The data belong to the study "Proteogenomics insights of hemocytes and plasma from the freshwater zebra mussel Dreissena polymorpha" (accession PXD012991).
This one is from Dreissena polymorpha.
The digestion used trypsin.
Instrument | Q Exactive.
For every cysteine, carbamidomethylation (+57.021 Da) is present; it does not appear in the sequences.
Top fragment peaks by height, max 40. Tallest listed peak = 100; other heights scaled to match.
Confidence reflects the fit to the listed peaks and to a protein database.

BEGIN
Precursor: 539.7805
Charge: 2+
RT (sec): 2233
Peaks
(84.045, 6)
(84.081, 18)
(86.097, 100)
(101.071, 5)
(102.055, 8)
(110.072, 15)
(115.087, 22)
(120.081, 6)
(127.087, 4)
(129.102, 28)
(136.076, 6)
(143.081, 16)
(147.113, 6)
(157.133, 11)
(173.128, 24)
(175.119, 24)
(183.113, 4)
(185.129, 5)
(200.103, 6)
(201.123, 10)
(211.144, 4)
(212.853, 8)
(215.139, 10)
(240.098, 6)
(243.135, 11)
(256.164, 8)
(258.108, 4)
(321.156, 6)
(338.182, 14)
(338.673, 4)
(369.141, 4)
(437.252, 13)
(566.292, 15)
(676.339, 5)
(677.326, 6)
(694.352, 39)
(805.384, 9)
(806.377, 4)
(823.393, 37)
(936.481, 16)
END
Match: AALEQEVYR
Estimated confidence: 0.99
Alternatives: nothing close
Calculated mass: 1077.5455 Da; Precursor error: +0.9 ppm; Matched intensity: 74%; Source protein: Paramyosin (DPMN_112278, A0A9D4QQI0); Position in protein: 397-405; Measured neutral mass: 1077.546 Da
Marked peaks:
* 84.045 = imm E-H2O
* 86.097 = imm L/I
* 101.071 = imm Q
* 102.055 = imm E
* 115.087 = a2
* 136.076 = imm Y
* 143.081 = b2
* 157.133 = internal AL-CO
* 175.119 = y1
* 185.129 = internal AL
* 215.139 = internal LE-CO
* 240.098 = internal EQ-H2O
* 243.135 = internal LE
* 256.164 = b3
* 258.108 = internal EQ
* 321.156 = y2-NH3
* 338.182 = y2
* 338.673 = y5-H2O++
* 437.252 = y3
* 566.292 = y4
* 676.339 = y5-H2O
* 677.326 = y5-NH3
* 694.352 = y5
* 805.384 = y6-H2O
* 823.393 = y6
* 936.481 = y7